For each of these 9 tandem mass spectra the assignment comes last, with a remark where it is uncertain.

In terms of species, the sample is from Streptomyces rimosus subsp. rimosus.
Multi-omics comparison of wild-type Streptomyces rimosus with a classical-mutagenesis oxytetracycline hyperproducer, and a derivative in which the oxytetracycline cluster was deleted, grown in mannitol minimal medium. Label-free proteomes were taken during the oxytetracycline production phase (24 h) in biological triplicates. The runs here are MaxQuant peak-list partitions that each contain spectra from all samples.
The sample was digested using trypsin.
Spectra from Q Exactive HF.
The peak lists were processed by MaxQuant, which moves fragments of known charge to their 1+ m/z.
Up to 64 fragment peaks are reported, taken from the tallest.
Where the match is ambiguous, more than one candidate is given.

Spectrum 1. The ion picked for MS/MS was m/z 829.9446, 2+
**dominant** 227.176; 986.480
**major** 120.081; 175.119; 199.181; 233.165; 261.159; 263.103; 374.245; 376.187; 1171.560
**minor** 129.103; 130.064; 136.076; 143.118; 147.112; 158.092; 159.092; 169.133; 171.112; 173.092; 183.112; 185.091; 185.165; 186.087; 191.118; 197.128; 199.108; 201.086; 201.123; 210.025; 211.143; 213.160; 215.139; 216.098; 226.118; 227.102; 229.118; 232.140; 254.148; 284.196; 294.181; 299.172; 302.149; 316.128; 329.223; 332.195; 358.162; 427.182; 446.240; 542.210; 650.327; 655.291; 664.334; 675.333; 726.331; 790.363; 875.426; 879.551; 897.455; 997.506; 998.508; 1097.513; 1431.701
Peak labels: no assignments
Sequence: no confident match

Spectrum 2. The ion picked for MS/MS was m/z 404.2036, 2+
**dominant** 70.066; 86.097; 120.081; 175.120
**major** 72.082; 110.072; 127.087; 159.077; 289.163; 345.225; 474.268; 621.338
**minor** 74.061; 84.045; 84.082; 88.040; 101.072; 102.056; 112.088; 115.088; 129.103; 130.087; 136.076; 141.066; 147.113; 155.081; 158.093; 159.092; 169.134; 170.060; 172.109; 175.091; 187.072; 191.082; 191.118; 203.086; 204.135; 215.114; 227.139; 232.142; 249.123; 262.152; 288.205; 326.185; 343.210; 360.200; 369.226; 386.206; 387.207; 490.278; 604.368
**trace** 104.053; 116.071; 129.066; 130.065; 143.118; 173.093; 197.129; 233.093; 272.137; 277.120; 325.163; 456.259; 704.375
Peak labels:
- 175.120: y1 +R
- 288.205: y2 +L
- 345.225: y3 +G
- 474.268: y4 +E
- 621.338: y5 +F
- 187.072: b2 +DA
- 158.093: y1-NH3
- 456.259: y4-H2O
- 88.040: a1
- 159.077: a2
- 84.045: E-H2O immonium
- 86.097: L/I immonium
- 102.056: E immonium
- 112.088: R-NH3 immonium
- 120.081: F immonium
Sequence: DAFEGLR - 0.80

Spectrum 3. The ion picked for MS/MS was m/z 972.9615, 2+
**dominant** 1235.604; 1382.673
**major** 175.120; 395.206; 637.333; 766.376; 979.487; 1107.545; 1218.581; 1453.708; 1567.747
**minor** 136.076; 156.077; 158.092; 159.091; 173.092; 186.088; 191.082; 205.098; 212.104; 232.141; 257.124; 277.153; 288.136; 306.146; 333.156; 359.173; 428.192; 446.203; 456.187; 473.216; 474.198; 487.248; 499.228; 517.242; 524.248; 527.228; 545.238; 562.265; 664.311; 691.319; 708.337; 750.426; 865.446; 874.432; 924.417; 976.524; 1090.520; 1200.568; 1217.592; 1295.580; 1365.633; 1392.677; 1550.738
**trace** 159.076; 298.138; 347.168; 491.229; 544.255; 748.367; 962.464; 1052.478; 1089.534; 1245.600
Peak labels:
- 175.120: y1 +R
- 232.141: y2 +G
- 395.206: y3 +Y
- 524.248: y4 +E
- 637.333: y5 +L
- 766.376: y6 +E
- 865.446: y7 +V
- 979.487: y8 +N
- 1107.545: y9 +Q
- 1235.604: y10 +Q
- 1382.673: y11 +F
- 1453.708: y12 +A
- 1567.747: y13 +N
- 205.098: b2 +FG
- 306.146: b3 +T
- 491.229: b5 +AN
- 562.265: b6 +A
- 158.092: y1-NH3
- 748.367: y6-H2O
- 962.464: y8-NH3
- 1089.534: y9-H2O
- 1090.520: y9-NH3
- 1217.592: y10-H2O
- 1218.581: y10-NH3
- 1550.738: y13-NH3
- 288.136: b3-H2O
- 359.173: b4-H2O
- 473.216: b5-H2O
- 474.198: b5-NH3
- 544.255: b6-H2O
- 545.238: b6-NH3
- 691.319: b7-H2O
- 159.076: internal GT
- 173.092: internal TA
- 186.088: internal AN
- 257.124: internal QQ
- 333.156: internal NAF
- 136.076: Y immonium
Sequence: FGTANAFQQNVELEYGR isolated at M+1 - 0.90
Cleavages seen: 15 of 16

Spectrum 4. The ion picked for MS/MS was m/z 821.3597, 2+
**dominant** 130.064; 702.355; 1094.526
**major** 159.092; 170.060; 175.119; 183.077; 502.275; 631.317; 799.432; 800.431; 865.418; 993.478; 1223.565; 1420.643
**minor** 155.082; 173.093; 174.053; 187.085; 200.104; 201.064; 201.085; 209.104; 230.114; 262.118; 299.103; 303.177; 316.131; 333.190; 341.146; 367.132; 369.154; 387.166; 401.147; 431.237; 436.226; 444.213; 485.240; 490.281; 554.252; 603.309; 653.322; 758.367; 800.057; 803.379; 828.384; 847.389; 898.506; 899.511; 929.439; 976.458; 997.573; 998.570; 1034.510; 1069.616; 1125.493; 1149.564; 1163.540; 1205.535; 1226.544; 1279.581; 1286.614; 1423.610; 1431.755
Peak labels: no assignments
Sequence: none found

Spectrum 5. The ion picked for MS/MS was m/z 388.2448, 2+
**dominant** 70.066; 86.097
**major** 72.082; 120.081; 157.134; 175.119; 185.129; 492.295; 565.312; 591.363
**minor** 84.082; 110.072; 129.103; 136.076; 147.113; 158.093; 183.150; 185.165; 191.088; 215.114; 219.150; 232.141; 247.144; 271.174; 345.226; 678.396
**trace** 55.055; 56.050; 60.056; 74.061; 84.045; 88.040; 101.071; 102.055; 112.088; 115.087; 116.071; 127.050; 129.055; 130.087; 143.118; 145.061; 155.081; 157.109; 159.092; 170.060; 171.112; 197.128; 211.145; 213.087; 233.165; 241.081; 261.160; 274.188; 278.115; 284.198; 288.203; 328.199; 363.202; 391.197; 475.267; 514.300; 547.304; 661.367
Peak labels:
- 175.119: y1 +R
- 232.141: y2 +G
- 345.226: y3 +L
- 492.295: y4 +F
- 591.363: y5 +V
- 185.129: b2 +AL
- 284.198: b3 +V
- 157.109: y1-H2O
- 158.093: y1-NH3
- 215.114: y2-NH3
- 328.199: y3-NH3
- 475.267: y4-NH3
- 157.134: a2
- 143.118: internal LG-CO
- 171.112: internal LG
- 219.150: internal VF-CO
- 233.165: internal FL-CO
- 247.144: internal VF
- 261.160: internal FL
- 72.082: V immonium
- 86.097: L/I immonium
- 112.088: R-NH3 immonium
- 120.081: F immonium
Sequence: ALVFLGR - 0.75

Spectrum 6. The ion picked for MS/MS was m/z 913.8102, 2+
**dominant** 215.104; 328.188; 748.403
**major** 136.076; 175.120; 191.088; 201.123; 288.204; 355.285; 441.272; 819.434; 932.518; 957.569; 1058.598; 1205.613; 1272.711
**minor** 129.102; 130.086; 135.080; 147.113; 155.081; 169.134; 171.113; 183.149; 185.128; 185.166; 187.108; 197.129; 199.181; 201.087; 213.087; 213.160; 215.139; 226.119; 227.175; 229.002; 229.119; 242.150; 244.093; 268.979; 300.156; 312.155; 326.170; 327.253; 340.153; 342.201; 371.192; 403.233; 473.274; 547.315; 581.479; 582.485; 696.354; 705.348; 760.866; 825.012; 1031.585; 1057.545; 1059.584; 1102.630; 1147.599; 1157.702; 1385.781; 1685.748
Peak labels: no assignments
Sequence: unknown

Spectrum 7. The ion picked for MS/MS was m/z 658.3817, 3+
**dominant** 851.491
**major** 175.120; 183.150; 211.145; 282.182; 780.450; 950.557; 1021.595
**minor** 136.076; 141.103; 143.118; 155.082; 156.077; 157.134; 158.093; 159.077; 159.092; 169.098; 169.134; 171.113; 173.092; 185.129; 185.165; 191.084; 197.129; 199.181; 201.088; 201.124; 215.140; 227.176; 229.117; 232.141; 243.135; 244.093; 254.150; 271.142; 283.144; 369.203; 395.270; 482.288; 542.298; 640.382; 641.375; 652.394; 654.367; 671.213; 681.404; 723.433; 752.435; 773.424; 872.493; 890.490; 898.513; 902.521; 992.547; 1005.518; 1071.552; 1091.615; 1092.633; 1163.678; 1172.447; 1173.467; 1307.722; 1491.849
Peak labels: no assignments
Sequence: no reliable match

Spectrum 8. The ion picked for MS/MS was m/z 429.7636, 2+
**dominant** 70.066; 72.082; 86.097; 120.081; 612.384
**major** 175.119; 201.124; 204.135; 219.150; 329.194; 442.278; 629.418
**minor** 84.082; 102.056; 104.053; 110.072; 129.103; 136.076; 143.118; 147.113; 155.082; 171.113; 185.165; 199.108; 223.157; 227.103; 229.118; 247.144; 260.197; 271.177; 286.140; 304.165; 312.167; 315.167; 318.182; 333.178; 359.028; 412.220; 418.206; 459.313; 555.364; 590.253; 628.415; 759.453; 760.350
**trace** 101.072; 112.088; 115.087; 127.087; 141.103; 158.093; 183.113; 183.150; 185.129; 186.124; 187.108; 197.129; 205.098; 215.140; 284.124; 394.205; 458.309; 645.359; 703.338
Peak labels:
- 175.119: y1 +R
- 329.194: y3 +PG
- 442.278: y4 +L
- 555.364: y5 +I
- 612.384: y6 +G
- 759.453: y7 +F
- 247.144: b2 +VF
- 304.165: b3 +G
- 158.093: y1-NH3
- 312.167: y3-NH3
- 219.150: a2
- 127.087: internal PG-CO
- 143.118: internal GI-CO
- 155.082: internal PG
- 171.113: internal GI
- 205.098: internal FG
- 318.182: internal FGI
- 70.066: P immonium
- 72.082: V immonium
- 86.097: L/I immonium
- 112.088: R-NH3 immonium
- 120.081: F immonium
Sequence: VFGILPGR - 0.95
Cleavages seen: 6 of 7
Taxon: Streptomyces rimosus

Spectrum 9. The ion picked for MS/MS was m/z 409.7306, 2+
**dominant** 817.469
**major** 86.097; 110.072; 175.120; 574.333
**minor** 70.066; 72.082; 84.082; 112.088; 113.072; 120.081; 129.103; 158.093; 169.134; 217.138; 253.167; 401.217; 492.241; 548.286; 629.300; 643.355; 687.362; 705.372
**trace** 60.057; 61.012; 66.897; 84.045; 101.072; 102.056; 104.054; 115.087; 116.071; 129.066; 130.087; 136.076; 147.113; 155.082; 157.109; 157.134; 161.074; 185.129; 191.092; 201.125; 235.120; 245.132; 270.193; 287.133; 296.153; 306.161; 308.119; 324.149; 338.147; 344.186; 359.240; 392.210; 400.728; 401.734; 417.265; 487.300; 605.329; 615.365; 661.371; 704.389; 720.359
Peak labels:
- 175.120: y1 +R
- 359.240: y3 +AL
- 487.300: y4 +Q
- 574.333: y5 +S
- 705.372: y6 +M
- 245.132: b2 +LM
- 157.109: y1-H2O
- 158.093: y1-NH3
- 270.193: y2-H2O
- 687.362: y6-H2O
- 344.186: y6-H2O(2+)
- 217.138: a2
- 400.728: precursor-H2O(2+)
- 401.217: precursor-NH3(2+)
- 287.133: internal SQA
- 84.045: Q-NH3 immonium
- 86.097: L/I immonium
- 101.072: Q immonium
- 104.054: M immonium
- 112.088: R-NH3 immonium
Sequence: LMSQALR - 0.85
Cleavages seen: 5 of 6
Taxon: Streptomyces rimosus